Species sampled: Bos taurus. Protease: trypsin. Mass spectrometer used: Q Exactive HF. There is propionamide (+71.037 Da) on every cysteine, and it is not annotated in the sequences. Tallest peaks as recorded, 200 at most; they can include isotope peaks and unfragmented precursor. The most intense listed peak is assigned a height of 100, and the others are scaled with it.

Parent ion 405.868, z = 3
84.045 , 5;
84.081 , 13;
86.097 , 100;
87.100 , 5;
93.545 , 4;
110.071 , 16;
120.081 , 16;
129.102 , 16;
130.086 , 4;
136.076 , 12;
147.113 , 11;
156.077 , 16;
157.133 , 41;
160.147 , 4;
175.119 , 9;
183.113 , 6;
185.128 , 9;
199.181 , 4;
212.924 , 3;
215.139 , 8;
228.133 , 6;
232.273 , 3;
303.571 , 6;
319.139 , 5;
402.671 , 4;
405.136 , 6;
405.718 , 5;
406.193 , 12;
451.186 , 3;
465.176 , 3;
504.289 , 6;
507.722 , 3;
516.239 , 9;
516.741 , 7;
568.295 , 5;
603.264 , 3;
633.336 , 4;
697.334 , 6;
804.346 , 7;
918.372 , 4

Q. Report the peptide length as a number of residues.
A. 10 residues long.

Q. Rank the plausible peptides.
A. ALLNNSHFYH
Probability: 99%

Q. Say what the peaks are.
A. immonium L/I (86.097), immonium L/I iso1 (87.100), immonium H (110.071), immonium F (120.081), immonium Y (136.076), y1 (156.077), a2 (157.133), b2 (185.128), int. LN (228.133), y2 (319.139), y6++ (402.671), y7-NH3++ (451.186), y8-NH3++ (507.722), y8++ (516.239), y8++ iso1 (516.741), y4 (603.264), y6 (804.346), y7 (918.372)

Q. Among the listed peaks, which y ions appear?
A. y1, y2, y4, y6, y7 and y8.

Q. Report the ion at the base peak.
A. The peak at m/z 86.097 belongs to immonium L/I, i.e. the immonium ion of leucine or isoleucine.

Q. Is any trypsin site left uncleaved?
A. Missed cleavages: none.